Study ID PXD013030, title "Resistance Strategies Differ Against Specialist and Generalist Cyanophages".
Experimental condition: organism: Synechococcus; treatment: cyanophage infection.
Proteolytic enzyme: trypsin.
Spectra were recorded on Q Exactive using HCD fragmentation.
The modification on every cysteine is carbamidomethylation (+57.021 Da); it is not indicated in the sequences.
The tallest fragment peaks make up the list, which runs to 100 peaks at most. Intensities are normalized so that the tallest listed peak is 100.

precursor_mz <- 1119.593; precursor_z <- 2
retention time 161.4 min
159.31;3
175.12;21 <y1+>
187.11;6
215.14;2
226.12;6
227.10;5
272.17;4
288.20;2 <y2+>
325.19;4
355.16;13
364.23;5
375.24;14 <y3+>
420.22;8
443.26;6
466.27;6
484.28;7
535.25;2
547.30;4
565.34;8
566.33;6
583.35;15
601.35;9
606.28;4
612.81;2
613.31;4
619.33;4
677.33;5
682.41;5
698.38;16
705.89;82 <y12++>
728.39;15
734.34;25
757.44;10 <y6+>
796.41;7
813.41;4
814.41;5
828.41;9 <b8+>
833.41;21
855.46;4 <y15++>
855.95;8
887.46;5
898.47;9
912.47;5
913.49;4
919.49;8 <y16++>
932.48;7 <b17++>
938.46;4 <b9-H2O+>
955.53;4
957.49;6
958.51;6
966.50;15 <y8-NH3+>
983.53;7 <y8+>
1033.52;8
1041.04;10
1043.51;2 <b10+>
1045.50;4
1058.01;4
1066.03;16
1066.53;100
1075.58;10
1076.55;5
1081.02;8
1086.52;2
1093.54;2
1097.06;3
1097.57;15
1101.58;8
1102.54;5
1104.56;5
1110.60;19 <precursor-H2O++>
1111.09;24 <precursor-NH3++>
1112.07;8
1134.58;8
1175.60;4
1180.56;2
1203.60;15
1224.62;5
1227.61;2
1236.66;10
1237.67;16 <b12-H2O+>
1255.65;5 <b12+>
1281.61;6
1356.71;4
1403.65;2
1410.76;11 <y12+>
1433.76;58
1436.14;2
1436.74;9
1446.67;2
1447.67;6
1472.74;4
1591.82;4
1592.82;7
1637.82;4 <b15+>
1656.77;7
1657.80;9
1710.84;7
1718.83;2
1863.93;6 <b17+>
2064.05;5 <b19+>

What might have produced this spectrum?
ATVEQALDQSLVPERPESLR
Confidence: firm, 99%

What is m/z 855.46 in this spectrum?
Assignment for m/z 855.46: y15++, i.e. the last 15 residues (ALDQSLVPERPESLR), charge 2+.